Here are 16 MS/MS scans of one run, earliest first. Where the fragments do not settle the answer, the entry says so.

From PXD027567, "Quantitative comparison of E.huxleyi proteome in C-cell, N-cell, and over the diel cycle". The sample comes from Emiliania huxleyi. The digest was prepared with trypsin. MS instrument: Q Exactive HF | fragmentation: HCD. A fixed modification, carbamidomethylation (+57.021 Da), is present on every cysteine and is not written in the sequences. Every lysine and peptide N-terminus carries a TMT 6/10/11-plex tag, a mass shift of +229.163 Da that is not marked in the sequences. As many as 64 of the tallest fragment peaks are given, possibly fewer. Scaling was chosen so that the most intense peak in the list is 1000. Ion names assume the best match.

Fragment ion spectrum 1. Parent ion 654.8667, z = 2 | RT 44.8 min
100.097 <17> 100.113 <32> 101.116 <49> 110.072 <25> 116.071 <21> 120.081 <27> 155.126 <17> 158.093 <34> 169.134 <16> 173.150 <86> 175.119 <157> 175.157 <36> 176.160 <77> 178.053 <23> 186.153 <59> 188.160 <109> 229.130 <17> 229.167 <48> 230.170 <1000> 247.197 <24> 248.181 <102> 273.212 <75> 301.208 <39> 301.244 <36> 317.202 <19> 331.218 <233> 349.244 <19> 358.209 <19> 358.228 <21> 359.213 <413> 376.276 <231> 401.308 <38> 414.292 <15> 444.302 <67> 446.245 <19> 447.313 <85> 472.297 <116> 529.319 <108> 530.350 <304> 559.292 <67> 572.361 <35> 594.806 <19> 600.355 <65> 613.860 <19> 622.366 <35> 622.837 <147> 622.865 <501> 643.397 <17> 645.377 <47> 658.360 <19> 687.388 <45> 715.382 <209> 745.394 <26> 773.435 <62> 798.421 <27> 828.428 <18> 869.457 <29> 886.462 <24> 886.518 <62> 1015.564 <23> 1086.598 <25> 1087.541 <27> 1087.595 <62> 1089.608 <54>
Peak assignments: {"230.170": "whole tag", "331.218": "a1", "359.213": "b1", "376.276": "y1", "444.302": "a2", "447.313": "y2", "472.297": "b2", "529.319": "b3", "530.350": "y3-CH4SO", "572.361": "a4", "600.355": "b4", "622.865": "p-CH4SO++", "645.377": "y4-CH4SO", "687.388": "a5", "715.382": "b5", "773.435": "y6-CH4SO", "798.421": "b6-CH4SO", "869.457": "b7-CH4SO", "886.518": "y7-CH4SO"}
Likeliest peptide: ELGADM(+15.99)AK - 0.90
Molecular formula: C50[13C]8H99N11[15N]2O18S; Calculated mass: 1307.7161 Da; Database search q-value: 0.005; Species: Emiliania huxleyi; Residues whose order the peaks leave open: none

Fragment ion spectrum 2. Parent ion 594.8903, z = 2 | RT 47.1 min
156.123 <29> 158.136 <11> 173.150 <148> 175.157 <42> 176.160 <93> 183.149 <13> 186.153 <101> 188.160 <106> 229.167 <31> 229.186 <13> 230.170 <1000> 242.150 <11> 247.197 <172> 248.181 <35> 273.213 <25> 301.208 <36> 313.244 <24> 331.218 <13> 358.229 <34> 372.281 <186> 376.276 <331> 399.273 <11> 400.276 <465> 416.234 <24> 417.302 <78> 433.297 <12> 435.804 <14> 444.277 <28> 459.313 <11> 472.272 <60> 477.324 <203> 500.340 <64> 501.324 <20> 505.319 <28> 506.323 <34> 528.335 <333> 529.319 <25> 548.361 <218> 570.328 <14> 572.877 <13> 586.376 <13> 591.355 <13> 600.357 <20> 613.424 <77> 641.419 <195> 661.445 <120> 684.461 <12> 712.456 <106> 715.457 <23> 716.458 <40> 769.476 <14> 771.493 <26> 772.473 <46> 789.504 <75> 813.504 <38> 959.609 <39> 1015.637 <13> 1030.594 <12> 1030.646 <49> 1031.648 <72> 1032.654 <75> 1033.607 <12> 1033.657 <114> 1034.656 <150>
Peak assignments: {"230.170": "whole tag", "242.150": "internal AGI", "273.213": "a1", "301.208": "b1", "372.281": "a2", "376.276": "y1", "400.276": "b2", "459.313": "y2-H2O", "477.324": "y2", "500.340": "a4", "528.335": "b4", "548.361": "y3", "586.376": "p-NH3++", "613.424": "a5", "641.419": "b5", "661.445": "y4", "684.461": "a6", "712.456": "b6", "771.493": "y6-H2O", "772.473": "y6-NH3", "789.504": "y6", "813.504": "b7"}
Likeliest peptide: AVAGIATK - 0.40 or AVAGITAK - 0.05

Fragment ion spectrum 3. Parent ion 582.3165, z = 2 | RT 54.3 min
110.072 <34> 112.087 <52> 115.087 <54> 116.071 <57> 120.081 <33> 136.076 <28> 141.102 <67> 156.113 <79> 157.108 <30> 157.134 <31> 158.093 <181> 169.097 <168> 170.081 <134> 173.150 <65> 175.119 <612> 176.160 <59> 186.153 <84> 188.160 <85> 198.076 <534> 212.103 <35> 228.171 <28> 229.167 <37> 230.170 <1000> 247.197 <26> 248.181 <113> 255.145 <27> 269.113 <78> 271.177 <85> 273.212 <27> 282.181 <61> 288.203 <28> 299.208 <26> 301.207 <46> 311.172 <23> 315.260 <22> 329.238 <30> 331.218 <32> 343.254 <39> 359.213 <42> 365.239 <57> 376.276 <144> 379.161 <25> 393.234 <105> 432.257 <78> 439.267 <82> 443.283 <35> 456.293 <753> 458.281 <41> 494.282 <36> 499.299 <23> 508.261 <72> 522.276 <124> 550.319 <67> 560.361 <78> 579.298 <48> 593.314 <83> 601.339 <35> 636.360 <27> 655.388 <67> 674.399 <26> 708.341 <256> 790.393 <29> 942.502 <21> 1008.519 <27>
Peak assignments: {"112.087": "immonium R-NH3", "136.076": "immonium Y", "157.108": "y1-H2O", "158.093": "y1-NH3", "175.119": "y1", "230.170": "whole tag", "271.177": "y2-NH3", "282.181": "internal PAL", "288.203": "y2", "365.239": "a1", "393.234": "b1", "439.267": "y4-NH3", "456.293": "y4", "494.282": "a2", "522.276": "b2", "593.314": "b3", "708.341": "b4"}
Likeliest peptide: YEADPALR - 0.85
Molecular formula: C49[13C]4H83N12[15N]O16; Calculated mass: 1162.6185 Da; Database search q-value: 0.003; Residues whose order the peaks leave open: P5-A6

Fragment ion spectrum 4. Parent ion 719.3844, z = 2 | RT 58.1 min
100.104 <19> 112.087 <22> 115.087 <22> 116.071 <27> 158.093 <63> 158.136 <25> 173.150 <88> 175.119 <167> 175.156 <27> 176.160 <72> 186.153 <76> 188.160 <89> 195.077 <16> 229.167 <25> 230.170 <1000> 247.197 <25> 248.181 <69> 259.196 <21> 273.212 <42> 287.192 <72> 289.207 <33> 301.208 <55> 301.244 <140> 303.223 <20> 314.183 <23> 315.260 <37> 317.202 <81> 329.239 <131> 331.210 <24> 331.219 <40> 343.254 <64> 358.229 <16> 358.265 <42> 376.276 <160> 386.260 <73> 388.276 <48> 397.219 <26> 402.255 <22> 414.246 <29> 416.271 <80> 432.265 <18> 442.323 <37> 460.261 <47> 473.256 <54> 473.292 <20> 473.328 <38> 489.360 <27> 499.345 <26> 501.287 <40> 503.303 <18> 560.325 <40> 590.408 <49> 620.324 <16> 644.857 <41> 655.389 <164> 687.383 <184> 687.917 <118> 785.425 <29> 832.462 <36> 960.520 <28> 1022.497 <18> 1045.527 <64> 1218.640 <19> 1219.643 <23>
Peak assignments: {"112.087": "immonium R-NH3", "158.093": "y1-NH3", "175.119": "y1", "230.170": "whole tag", "301.244": "a1", "314.183": "y3-NH3", "329.239": "b1", "331.210": "y3", "388.276": "a2", "414.246": "y4-CH4SO", "416.271": "b2", "503.303": "b3", "655.389": "y6-CH4SO", "687.383": "p-CH4SO++", "832.462": "b6", "960.520": "b7", "1022.497": "y9", "1045.527": "y10-CH4SO"}
Likeliest peptide: VSSTDLQM(+15.99)GVR - 0.80

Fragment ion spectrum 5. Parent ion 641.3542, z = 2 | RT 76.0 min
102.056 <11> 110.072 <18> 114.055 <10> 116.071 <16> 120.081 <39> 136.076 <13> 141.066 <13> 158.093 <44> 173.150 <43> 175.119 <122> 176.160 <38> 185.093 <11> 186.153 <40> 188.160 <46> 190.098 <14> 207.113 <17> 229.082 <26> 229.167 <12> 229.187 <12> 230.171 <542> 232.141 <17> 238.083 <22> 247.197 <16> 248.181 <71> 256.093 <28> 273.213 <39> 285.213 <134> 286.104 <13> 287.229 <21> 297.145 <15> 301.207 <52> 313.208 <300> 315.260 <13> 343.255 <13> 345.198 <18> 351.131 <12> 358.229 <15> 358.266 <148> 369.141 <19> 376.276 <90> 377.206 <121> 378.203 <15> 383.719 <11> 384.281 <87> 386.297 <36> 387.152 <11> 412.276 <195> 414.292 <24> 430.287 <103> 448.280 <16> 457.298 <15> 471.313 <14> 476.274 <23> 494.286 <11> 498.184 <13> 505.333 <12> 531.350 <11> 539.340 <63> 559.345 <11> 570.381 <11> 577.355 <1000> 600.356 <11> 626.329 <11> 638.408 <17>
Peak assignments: {"102.056": "immonium E", "120.081": "immonium F", "158.093": "y1-NH3", "175.119": "y1", "230.171": "whole tag", "273.213": "a1", "301.207": "b1", "386.297": "a2", "414.292": "b2", "471.313": "b3", "600.356": "b4"}
Likeliest peptide: ALGETTASFR - 0.55

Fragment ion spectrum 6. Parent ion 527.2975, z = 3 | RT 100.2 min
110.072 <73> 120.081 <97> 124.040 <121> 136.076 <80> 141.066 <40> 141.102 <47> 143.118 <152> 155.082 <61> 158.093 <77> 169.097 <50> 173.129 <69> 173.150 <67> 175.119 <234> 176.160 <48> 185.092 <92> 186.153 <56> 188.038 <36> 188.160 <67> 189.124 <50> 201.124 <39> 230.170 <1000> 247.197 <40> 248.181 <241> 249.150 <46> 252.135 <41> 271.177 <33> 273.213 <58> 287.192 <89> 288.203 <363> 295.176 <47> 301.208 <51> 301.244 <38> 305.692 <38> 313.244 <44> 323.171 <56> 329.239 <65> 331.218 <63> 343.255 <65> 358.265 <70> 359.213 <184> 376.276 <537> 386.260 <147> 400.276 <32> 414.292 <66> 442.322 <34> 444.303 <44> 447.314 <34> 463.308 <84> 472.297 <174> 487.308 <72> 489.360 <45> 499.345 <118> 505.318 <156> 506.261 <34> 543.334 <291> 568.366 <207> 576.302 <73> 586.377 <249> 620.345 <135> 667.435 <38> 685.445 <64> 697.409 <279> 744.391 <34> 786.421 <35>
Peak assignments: {"230.170": "whole tag", "287.192": "b1", "358.265": "a2", "376.276": "y1", "386.260": "b2", "487.308": "y2-H2O", "499.345": "b3", "505.318": "y2", "568.366": "b4-H2O", "586.377": "b4", "620.345": "y3", "667.435": "b5-H2O", "685.445": "b5"}
Likeliest peptide: GVLSVAGM(+15.99)DEK - 0.98
Molecular formula: C62[13C]8H120N14[15N]2O22S; Calculated mass: 1578.8693 Da; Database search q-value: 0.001; Species: Emiliania huxleyi; Residues whose order the peaks leave open: A6-M8

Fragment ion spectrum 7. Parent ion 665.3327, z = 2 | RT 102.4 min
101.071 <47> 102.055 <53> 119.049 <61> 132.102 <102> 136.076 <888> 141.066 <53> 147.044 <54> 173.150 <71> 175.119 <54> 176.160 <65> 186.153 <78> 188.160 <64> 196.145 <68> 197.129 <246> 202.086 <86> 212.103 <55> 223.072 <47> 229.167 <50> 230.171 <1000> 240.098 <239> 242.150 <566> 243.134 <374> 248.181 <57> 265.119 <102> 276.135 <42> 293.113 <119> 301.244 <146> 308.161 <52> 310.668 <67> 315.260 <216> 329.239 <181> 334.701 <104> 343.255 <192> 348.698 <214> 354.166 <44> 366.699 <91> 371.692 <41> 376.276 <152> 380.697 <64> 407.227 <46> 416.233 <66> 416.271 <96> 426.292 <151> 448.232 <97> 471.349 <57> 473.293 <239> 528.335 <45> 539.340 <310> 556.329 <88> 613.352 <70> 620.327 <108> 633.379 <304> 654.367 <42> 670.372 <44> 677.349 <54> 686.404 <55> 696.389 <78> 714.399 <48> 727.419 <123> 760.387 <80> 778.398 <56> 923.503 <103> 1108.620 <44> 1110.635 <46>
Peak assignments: no ion series assigned
Likeliest peptide: no confident match

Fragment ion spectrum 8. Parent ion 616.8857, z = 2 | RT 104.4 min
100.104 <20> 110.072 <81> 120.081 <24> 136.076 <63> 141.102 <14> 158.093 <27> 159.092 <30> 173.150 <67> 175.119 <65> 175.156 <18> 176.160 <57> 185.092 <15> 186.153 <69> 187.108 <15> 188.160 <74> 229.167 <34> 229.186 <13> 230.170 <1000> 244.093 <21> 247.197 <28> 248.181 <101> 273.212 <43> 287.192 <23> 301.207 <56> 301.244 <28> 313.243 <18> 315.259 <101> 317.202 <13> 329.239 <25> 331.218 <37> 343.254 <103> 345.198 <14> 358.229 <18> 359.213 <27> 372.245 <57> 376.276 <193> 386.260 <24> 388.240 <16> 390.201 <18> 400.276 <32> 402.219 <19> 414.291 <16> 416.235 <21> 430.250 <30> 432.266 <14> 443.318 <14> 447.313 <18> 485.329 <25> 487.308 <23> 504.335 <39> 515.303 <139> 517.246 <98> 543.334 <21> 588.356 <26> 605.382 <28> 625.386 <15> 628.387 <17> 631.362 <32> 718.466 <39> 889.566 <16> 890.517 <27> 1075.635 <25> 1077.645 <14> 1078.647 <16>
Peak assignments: {"230.170": "whole tag", "315.259": "a1", "343.254": "b1", "376.276": "y1", "400.276": "b2", "487.308": "a3", "504.335": "y2", "515.303": "b3", "588.356": "y3-NH3", "605.382": "y3", "628.387": "b4", "718.466": "y4", "890.517": "y6"}
Likeliest peptide: LGDLTQK - 0.90
Molecular formula: C49[13C]8H99N11[15N]2O16; Calculated mass: 1231.7542 Da; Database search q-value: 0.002; Species: Emiliania huxleyi; Residues whose order the peaks leave open: none

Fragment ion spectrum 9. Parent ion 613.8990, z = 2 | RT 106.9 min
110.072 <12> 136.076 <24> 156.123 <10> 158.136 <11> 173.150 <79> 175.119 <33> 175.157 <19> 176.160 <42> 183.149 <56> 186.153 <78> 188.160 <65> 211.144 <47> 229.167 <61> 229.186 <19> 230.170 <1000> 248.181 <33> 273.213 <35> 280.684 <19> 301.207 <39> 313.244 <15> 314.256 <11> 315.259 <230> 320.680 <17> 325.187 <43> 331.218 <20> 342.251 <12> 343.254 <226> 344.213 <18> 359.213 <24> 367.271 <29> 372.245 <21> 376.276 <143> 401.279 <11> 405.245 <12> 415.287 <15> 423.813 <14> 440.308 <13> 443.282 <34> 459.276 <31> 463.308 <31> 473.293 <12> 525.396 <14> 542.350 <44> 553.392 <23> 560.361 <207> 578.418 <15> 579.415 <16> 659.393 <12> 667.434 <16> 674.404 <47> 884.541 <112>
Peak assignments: {"230.170": "whole tag", "315.259": "a1", "325.187": "internal PLN", "343.254": "b1", "376.276": "y1", "440.308": "b2", "463.308": "y2", "525.396": "a3", "542.350": "y3-H2O", "553.392": "b3", "560.361": "y3", "667.434": "b4", "674.404": "y4", "884.541": "y6"}
Likeliest peptide: LPLNPSK - 0.90
Molecular formula: C51[13C]8H101N11[15N]2O14; Calculated mass: 1225.7800 Da; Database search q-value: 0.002; Residues whose order the peaks leave open: none

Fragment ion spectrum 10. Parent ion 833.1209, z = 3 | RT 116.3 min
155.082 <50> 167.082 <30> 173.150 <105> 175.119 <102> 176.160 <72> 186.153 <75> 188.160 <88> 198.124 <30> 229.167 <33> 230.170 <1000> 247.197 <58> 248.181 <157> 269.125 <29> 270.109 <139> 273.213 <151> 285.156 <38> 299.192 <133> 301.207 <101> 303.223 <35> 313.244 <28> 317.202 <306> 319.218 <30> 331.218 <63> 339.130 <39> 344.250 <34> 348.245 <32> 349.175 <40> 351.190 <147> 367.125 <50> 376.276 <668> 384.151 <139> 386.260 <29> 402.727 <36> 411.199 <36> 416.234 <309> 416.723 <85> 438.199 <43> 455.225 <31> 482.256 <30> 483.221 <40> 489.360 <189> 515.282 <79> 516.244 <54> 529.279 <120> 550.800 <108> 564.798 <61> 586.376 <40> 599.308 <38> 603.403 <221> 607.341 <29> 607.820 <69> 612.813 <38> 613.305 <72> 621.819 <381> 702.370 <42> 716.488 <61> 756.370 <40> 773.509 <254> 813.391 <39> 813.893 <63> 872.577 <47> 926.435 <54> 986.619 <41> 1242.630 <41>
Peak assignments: no ion series assigned
Likeliest peptide: not identified

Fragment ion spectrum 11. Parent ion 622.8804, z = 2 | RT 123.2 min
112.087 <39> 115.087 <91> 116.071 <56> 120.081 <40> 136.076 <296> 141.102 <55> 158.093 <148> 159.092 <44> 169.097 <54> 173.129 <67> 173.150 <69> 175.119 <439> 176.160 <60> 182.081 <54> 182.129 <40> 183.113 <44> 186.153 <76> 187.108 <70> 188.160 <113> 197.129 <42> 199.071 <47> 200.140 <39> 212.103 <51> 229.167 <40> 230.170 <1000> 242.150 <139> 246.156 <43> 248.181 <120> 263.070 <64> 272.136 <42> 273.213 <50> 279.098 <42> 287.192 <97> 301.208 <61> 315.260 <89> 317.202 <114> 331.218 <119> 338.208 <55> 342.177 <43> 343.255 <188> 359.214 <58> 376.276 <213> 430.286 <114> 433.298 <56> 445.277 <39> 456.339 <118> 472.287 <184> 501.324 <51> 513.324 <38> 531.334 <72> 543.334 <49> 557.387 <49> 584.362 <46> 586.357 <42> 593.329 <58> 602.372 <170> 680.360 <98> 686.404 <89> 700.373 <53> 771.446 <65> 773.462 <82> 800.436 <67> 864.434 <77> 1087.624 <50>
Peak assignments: {"112.087": "immonium R-NH3", "158.093": "y1-NH3", "175.119": "y1", "230.170": "whole tag", "317.202": "b1", "430.286": "b2", "501.324": "b3", "686.404": "b5"}
Likeliest peptide: SIAANLASIR - 0.60

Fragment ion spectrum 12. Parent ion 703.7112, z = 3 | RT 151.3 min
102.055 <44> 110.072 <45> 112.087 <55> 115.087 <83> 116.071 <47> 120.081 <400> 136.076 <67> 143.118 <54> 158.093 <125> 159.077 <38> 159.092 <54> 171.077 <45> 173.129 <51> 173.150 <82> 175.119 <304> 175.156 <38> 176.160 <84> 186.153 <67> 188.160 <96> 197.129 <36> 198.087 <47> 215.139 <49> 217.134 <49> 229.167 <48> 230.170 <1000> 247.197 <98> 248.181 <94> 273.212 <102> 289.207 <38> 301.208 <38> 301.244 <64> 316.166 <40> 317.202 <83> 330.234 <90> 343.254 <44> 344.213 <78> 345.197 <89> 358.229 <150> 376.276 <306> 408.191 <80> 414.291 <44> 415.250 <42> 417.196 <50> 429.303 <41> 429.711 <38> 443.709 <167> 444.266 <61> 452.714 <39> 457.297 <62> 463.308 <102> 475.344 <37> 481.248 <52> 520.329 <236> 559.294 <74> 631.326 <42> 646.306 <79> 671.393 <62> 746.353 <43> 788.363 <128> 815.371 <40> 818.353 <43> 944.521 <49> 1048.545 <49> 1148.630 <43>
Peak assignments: {"102.055": "immonium E", "112.087": "immonium R-NH3", "120.081": "immonium F", "158.093": "y1-NH3", "175.119": "y1", "230.170": "whole tag", "289.207": "a1", "317.202": "b1", "481.248": "b8++", "1148.630": "y10"}
Likeliest peptide: SGGSTGERPFSDIITSIR - 0.40

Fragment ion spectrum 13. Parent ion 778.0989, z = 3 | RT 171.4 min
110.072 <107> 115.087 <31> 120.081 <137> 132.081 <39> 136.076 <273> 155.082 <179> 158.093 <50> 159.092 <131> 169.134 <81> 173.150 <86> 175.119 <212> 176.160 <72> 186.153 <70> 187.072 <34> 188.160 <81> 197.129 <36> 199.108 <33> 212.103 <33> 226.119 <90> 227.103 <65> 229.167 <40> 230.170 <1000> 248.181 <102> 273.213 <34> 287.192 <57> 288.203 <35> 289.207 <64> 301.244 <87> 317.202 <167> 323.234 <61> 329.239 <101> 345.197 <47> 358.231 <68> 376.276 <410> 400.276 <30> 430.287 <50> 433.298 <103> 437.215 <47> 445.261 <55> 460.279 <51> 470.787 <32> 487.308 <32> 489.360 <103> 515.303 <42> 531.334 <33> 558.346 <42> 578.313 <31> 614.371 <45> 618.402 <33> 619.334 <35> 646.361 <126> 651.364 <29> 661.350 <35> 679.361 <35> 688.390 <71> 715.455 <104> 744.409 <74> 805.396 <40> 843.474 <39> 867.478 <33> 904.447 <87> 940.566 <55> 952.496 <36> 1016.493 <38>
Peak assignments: {"230.170": "whole tag", "289.207": "a1", "317.202": "b1", "323.234": "y3++", "376.276": "y1", "430.287": "b2", "531.334": "b3", "646.361": "b4", "904.447": "b6"}
Likeliest peptide: SLTDEEINGLQEELRK - 0.80
Another precursor seems to contribute: SQLGEVFEFDR, 2+, precursor 778.40. Ions: y1 175.119, y3 437.215, b2 445.261, b3 558.346, b5 744.409, b6 843.474

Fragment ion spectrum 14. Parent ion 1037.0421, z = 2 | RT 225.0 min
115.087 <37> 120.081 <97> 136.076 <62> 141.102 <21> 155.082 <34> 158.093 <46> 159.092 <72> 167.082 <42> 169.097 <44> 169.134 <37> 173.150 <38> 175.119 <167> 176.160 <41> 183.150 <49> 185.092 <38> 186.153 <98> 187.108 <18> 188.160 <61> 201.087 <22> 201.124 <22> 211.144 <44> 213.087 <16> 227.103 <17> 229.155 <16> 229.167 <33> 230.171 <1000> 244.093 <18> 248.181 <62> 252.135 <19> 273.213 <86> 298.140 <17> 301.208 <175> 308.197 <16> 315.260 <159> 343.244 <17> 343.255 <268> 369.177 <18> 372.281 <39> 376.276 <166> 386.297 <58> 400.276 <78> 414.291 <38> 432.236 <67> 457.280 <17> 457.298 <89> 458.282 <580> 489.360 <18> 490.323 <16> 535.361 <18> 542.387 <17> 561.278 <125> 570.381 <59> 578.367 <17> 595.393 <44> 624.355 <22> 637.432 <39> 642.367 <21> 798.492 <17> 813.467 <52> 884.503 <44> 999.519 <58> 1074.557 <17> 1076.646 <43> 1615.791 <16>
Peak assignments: {"158.093": "y1-NH3", "159.092": "immonium W", "175.119": "y1", "230.171": "whole tag", "315.260": "a1", "343.255": "b1", "432.236": "y3", "458.282": "b2", "561.278": "y4", "624.355": "b4-H2O", "642.367": "b4", "999.519": "b7", "1074.557": "y9", "1615.791": "y14"}
Likeliest peptide: LDPSLEDIIATDEWAR - 0.95
Molecular formula: C89[13C]4H146N21[15N]O31; Calculated mass: 2072.0629 Da; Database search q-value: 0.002; Species: Emiliania huxleyi; Residues whose order the peaks leave open: P3-S4, L5-D7, I8-D12, W14-A15

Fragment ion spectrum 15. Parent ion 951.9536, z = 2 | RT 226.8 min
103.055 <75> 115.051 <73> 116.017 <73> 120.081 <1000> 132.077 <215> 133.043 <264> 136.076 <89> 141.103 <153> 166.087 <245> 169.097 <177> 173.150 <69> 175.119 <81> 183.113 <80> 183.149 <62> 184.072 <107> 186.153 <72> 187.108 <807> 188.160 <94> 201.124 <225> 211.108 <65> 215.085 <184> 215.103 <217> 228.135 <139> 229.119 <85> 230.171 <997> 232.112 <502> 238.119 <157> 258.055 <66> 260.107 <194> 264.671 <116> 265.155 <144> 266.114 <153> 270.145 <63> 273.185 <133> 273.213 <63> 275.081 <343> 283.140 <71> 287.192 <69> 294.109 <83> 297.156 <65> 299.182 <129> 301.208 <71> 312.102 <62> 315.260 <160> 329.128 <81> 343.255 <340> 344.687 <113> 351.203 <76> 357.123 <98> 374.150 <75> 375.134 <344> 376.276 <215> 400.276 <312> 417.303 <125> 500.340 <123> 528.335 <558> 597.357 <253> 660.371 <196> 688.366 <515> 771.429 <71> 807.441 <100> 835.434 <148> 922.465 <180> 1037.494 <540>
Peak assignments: {"120.081": "immonium F", "133.043": "immonium C(cam)", "166.087": "y1", "230.171": "whole tag", "265.155": "y2", "315.260": "a1", "343.255": "b1", "374.150": "internal NCV", "375.134": "internal CVD", "400.276": "b2", "500.340": "a3", "528.335": "b3", "660.371": "a4", "688.366": "b4", "807.441": "a5", "835.434": "b5", "922.465": "b6", "1037.494": "b7"}
Likeliest peptide: LGQCFSDLNCVDVF - 0.95
Molecular formula: C80[13C]4H128N19[15N]O26S2; Calculated mass: 1901.8855 Da; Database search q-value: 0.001; Residues whose order the peaks leave open: L8-D12

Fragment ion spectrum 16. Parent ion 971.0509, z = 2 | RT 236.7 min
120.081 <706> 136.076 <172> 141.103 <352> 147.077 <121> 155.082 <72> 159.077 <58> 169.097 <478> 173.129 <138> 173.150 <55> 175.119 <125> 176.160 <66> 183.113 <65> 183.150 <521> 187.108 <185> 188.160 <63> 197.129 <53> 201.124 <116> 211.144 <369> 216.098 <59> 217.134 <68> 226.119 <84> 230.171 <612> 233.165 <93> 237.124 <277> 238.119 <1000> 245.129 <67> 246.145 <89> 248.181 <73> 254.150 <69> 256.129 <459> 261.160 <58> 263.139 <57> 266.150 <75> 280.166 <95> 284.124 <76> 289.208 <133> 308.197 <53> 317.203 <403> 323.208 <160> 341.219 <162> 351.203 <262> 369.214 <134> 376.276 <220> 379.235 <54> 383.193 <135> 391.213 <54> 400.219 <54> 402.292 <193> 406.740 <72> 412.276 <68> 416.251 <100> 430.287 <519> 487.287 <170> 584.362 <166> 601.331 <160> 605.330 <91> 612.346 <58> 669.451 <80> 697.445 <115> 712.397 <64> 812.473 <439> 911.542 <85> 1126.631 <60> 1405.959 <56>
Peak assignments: {"120.081": "immonium F", "230.171": "whole tag", "237.124": "y2", "238.119": "internal PAS-H2O", "256.129": "internal PAS", "289.208": "a1", "308.197": "internal PLP", "317.203": "b1", "369.214": "internal LPAS", "379.235": "internal PLPA", "383.193": "internal PGID", "402.292": "a2", "412.276": "b2-H2O", "430.287": "b2", "584.362": "b4", "605.330": "y6", "669.451": "a5", "697.445": "b5", "812.473": "b6", "911.542": "b7", "1126.631": "b9"}
Likeliest peptide: SLPGIDVSQPLPASLFA - 0.95
Molecular formula: C87[13C]4H146N19[15N]O26; Calculated mass: 1940.0822 Da; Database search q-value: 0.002; Residues whose order the peaks leave open: P3-G4, S8-Q9, P10-L11, P12-L15, F16-A17